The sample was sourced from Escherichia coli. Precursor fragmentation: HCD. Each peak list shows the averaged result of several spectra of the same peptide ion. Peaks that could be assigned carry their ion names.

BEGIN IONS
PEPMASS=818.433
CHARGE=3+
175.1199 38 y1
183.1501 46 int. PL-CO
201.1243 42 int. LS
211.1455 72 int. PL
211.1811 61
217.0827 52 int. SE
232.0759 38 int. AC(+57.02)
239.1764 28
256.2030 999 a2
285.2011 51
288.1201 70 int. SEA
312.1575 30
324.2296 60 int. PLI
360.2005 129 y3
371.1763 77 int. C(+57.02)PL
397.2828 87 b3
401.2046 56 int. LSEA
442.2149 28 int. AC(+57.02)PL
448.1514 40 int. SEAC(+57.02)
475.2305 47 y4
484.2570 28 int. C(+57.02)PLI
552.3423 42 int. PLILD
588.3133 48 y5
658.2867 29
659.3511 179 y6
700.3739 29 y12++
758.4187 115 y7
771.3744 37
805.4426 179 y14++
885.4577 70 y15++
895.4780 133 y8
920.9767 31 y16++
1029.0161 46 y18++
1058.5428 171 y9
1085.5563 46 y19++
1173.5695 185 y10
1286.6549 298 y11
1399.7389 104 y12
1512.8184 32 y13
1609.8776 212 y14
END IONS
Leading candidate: (+57.02)-LLLSEAC(+57.02)PLILDYHVALDNAR
Est. probability: 0.99
Other candidates: none in contention
PTMs: carbamidomethylation on the N-terminus and carbamidomethylation on C7
Elemental formula: C109H177N29O33S
Intensity explained: 94%
Backbone bonds with an ion: 17 of 20
Protein's organism: Escherichia coli
Order not shown by the fragments: L1-L2, S4-E5, N19-A20